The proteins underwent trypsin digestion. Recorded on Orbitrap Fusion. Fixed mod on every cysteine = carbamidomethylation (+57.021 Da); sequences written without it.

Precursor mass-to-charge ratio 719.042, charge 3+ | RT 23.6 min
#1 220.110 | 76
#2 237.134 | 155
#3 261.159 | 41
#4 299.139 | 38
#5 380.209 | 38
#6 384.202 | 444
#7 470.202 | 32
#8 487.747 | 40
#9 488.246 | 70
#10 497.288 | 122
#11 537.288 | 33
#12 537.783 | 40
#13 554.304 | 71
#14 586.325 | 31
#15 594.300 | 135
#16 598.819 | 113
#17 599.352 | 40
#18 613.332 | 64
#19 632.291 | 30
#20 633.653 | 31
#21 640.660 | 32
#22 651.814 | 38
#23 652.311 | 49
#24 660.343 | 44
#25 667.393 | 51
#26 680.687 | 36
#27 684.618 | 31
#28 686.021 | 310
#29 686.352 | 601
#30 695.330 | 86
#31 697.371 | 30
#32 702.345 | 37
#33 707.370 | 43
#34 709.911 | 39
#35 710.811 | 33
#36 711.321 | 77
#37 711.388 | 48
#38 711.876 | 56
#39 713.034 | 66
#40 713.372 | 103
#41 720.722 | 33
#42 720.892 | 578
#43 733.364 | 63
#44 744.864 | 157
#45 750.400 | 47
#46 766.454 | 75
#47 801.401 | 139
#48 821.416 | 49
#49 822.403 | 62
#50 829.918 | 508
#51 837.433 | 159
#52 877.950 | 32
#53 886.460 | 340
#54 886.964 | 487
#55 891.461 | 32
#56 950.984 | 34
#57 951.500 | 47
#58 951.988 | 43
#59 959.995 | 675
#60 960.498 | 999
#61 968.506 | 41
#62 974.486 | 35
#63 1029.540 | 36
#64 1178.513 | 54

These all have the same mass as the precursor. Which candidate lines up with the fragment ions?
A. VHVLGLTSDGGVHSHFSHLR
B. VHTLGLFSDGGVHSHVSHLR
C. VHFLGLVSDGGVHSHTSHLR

VHFLGLVSDGGVHSHTSHLR, listed as C.

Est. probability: 99%
Peak labels:
- b2, 237.134
- int(FL), 261.159
- b3, 384.202
- y8^2+, 487.747
- b4, 497.288
- y9^2+, 537.288
- b5, 554.304
- y11^2+, 594.300
- y5, 613.332
- y12^2+, 651.814
- y12^2+ isotope, 652.311
- b6, 667.393
- y19^3+, 686.021
- y19^3+ isotope, 686.352
- y13^2+, 695.330
- parent-H2O^3+, 713.034
- parent-NH3^3+, 713.372
- y6-NH3, 733.364
- y14^2+, 744.864
- y6, 750.400
- b7, 766.454
- y15^2+, 801.401
- y16-NH3^2+, 821.416
- b16^2+, 822.403
- y16^2+, 829.918
- y7, 837.433
- y17-NH3^2+, 877.950
- y17^2+, 886.460
- y17^2+ isotope, 886.964
- y18-H2O^2+, 950.984
- y18^2+, 959.995
- y18^2+ isotope, 960.498
- b9, 968.506
- y8, 974.486